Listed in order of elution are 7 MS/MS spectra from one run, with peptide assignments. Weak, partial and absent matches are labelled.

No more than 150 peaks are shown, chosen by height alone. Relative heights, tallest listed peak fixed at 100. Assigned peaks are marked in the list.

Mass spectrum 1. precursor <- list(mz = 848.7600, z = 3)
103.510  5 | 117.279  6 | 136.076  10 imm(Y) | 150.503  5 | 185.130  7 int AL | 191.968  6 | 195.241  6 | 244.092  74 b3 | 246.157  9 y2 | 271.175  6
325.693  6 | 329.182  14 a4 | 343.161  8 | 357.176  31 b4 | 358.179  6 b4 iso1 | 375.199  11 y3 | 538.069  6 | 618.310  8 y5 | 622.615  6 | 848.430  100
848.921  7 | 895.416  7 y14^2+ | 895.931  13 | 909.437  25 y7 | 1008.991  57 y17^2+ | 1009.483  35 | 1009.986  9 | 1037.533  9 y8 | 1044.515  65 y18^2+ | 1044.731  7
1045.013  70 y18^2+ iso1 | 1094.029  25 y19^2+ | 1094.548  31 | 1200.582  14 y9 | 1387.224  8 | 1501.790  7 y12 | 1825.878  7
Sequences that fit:
* GDALVAGGIC[Carbamidomethyl]QTSIYKYQKDEAR via the M+1 peak 99%
Monoisotopic mass: 2542.2486 Da
Taxon: Homo sapiens
Precursor neutral mass: 2543.258 Da (M+1 peak)
Stretches of unproven order: G1-A3, G7-I9, C10-Q11, T12-I14, Y17-Q18, K19-D20, A22-R23

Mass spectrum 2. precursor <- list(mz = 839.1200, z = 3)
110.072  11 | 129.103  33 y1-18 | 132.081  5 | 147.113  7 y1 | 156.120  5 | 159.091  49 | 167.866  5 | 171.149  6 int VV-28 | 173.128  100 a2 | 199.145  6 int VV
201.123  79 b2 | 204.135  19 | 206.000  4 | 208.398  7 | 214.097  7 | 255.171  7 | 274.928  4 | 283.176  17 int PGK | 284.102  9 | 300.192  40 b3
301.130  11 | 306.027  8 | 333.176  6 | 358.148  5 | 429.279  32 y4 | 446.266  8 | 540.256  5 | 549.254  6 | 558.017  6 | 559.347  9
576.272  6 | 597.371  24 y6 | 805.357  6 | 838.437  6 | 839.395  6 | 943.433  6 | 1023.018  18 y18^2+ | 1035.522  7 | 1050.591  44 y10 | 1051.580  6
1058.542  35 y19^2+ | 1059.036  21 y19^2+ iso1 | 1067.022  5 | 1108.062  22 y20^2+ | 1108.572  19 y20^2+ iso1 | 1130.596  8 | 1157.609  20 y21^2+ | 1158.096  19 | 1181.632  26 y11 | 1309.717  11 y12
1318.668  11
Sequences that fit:
* SIVVANYEESIKMPINEPAPGKK via the M+1 peak 90%
Monoisotopic mass: 2513.3200 Da
Taxon: Homo sapiens
Precursor neutral mass: 2514.338 Da (M+1 peak)
Stretches of unproven order: S1-I2, N6-I11, P14-E17, P18-A19, P20-K22

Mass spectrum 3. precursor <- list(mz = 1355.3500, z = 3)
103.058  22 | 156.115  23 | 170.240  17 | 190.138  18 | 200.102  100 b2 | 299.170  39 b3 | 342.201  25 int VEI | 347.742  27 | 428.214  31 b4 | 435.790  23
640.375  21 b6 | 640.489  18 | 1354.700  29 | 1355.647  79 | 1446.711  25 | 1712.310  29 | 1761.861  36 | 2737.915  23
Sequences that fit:
* AQVEIVTDGEEPAEMIQVLGPKPALKEGNPEEDLTADK via the M+3 peak 55%
* other 45%
Precursor neutral mass: 4063.028 Da (M+3 peak)

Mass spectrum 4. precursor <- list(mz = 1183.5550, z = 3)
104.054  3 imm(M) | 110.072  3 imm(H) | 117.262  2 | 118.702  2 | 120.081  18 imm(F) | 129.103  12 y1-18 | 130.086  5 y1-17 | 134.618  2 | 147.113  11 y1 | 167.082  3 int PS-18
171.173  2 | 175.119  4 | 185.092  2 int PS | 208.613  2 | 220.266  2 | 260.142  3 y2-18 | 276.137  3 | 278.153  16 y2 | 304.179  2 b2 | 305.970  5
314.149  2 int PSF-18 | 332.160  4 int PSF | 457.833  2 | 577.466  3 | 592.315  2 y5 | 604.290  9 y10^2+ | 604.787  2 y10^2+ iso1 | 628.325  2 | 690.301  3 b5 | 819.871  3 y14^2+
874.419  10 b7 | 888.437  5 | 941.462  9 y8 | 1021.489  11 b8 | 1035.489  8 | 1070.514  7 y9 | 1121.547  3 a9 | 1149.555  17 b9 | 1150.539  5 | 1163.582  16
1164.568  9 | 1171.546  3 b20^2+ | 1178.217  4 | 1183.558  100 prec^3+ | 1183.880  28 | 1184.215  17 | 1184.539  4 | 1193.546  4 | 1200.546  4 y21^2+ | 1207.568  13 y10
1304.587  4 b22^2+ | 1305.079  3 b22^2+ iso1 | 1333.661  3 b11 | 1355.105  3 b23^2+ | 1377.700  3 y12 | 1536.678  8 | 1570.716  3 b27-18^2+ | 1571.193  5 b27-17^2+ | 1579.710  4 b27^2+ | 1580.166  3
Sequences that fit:
* FRC[Carbamidomethyl]PEALFQPSFLGMESC[Propionamide]GIHETTFNSIMK 65%
* other 35%
Precursor neutral mass: 3547.643 Da

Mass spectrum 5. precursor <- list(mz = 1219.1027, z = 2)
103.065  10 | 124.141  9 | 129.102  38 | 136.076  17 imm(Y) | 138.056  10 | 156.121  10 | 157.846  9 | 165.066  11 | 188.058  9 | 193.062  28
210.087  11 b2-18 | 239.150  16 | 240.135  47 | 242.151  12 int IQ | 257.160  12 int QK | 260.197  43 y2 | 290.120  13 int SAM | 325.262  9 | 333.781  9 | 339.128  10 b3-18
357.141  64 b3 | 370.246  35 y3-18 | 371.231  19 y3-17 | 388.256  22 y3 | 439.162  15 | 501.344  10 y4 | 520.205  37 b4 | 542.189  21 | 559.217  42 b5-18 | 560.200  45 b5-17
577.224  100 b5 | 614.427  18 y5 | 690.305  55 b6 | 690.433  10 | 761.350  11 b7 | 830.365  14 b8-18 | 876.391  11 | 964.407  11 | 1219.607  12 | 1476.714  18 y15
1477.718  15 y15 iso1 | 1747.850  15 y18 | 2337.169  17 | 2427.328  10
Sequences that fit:
* [Acetyl]-QGEYGLASIC[Carbamidomethyl]NGGGGASAMLIQKL 40%
* other 60%
Precursor neutral mass: 2436.191 Da

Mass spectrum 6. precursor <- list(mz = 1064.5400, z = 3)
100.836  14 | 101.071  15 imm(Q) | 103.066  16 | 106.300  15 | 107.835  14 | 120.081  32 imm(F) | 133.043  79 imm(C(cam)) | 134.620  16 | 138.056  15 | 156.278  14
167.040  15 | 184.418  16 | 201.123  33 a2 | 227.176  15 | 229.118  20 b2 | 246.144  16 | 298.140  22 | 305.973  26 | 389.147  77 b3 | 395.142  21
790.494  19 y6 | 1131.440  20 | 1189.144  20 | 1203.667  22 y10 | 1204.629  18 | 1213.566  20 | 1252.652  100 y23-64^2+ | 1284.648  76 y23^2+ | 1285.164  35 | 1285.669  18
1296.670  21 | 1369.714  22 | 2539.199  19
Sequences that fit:
* DLC[Carbamidomethyl]FSPGLM[Oxidation]EASHVVNDVNEAVQLVFRK via the M+1 peak 45%
* DLC[Carbamidomethyl]FSP[Oxidation]GLMEASHVVNDVNEAVQLVFRK via the M+1 peak 15%
* other 40%
Precursor neutral mass: 3190.598 Da (M+1 peak)

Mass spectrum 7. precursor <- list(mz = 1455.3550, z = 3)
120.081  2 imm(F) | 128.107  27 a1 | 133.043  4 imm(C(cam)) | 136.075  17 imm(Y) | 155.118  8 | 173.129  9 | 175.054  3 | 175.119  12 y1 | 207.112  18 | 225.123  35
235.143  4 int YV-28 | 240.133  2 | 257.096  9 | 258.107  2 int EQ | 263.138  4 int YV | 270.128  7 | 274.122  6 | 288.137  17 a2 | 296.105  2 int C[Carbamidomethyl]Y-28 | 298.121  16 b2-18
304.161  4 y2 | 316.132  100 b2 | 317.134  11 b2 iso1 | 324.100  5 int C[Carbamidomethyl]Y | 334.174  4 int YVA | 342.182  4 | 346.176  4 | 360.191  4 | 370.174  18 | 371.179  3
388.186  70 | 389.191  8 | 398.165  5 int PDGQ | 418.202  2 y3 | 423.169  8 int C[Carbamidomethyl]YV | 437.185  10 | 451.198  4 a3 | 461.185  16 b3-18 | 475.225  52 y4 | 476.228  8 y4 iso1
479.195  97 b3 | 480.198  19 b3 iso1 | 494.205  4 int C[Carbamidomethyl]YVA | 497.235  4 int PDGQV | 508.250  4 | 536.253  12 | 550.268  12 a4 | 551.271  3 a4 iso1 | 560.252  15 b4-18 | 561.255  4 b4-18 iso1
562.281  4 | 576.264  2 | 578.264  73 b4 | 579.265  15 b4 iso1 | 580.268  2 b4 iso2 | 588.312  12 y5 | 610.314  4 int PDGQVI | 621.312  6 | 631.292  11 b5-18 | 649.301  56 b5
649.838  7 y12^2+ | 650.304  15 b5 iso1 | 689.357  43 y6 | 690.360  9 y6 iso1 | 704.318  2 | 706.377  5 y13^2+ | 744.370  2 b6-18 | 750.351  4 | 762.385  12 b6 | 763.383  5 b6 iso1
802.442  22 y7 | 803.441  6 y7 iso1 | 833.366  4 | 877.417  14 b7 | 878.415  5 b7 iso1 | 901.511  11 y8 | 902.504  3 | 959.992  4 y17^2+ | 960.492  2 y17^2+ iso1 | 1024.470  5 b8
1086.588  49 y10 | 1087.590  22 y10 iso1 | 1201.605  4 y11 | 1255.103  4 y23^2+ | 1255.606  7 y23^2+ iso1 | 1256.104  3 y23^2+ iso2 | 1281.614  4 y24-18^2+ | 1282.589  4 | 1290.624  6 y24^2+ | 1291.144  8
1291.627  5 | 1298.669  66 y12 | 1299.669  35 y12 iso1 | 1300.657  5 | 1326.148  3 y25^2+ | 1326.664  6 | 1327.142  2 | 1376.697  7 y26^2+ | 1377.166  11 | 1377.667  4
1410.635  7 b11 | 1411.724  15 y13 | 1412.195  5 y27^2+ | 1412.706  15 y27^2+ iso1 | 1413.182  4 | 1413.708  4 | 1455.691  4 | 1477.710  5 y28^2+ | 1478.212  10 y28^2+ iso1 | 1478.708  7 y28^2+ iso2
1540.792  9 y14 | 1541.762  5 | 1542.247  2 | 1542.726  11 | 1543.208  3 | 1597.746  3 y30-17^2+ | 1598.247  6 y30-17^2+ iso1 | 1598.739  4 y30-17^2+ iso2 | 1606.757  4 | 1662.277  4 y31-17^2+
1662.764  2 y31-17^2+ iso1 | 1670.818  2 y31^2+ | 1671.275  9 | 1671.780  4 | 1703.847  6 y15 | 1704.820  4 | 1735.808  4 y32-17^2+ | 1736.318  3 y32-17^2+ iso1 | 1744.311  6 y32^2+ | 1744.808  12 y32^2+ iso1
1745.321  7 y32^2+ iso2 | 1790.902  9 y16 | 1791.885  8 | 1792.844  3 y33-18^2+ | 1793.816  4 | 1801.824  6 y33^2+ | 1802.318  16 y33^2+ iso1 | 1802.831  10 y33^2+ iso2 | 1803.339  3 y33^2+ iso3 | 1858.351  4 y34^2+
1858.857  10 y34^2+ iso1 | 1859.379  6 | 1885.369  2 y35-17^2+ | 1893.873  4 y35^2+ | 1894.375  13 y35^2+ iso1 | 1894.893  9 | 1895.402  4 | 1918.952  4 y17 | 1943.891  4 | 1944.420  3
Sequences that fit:
* [Acetyl]-LC[Carbamidomethyl]YVALDFEQEMATAASSSSLEKSYELPDGQVITIGNER 85%
* other 15%
Monoisotopic mass: 4363.0512 Da
Precursor error: -1.8 ppm
Precursor neutral mass: 4363.043 Da
Stretches of unproven order: L1-C2, E9-E11, S17-E22, G30-Q31

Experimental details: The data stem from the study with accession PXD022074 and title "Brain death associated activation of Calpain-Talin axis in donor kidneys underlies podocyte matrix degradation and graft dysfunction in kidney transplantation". Organism(s): Homo sapiens. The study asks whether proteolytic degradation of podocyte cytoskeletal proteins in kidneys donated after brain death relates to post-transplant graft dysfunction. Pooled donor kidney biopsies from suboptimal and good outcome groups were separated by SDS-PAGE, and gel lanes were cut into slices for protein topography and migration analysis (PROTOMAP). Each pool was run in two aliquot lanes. Experimental condition: run type: fraction series; material: kidney cortex biopsy, pooled; fraction: gel slice 15. Protein digestion was performed with trypsin. Acquisition was done on Q Exactive HF.